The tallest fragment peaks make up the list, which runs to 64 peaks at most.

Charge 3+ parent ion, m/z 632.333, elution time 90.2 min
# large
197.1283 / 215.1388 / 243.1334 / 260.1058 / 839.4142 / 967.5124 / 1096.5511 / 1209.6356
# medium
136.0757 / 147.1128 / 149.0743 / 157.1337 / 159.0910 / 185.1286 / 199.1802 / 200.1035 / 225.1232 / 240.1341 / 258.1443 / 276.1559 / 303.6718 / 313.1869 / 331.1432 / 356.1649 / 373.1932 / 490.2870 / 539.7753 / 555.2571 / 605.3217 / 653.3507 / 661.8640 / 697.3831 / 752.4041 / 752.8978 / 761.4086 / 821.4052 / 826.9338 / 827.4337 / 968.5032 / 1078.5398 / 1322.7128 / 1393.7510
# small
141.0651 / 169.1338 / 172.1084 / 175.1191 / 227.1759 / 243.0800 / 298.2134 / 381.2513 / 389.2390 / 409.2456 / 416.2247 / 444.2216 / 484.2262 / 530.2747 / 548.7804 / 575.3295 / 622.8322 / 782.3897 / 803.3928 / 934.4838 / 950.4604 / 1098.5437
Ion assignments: 147.11 is y1+ | 276.16 is y2+ | 389.24 is y3+ | 490.29 is y4+ | 653.35 is y5+ | 782.39 is y6+ | 839.41 is y7+ | 967.51 is y8+ | 1096.55 is y9+ | 548.78 is y9++ | 1209.64 is y10+ | 605.32 is y10++ | 1322.71 is y11+ | 661.86 is y11++ | 1393.75 is y12+ | 697.38 is y12++ | 761.41 is y13++ | 826.93 is y14++ | 243.13 is b2+ | 258.14 is y2-H2O+ | 821.41 is y7-H2O+ | 1078.54 is y9-H2O+ | 539.78 is y9-H2O++ | 752.40 is y13-H2O++ | 752.90 is y13-NH3++ | 225.12 is b2-H2O+ | 356.16 is b3-H2O+ | 484.23 is b4-H2O+ | 555.26 is b5-H2O+ | 215.14 is a2+ | 157.13 is int. AL-CO | 172.11 is int. QA-CO | 185.13 is int. AL | 199.18 is int. LI-CO | 200.10 is int. QA | 227.18 is int. LI | 260.11 is int. MQ | 298.21 is int. ALI | 313.19 is int. QAL | 331.14 is int. MQA | 373.19 is int. LMQ | 136.08 is imm(Y) | 827.43 is y14++ M+1
Candidate: ELMQALIEKGEYTLEK
Reliability: 99%
Close rivals: none found
Modified residues: none; Formula: C84H139N19O28S; Monoisotopic mass: 1893.9758 Da; Explained intensity: 79%; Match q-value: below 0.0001; Protein's organism: Streptococcus mutans; Observed mass: 1893.977 Da; Residues whose order the peaks leave open: E1-L2

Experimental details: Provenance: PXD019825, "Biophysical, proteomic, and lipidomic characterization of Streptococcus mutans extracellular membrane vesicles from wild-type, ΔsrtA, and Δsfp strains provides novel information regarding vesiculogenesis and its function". Sampled organism(s): Streptococcus mutans serotype C. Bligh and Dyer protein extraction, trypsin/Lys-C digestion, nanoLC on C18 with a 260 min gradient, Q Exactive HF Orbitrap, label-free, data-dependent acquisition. For digestion, trypsin was used. MS/MS acquired on Q Exactive HF.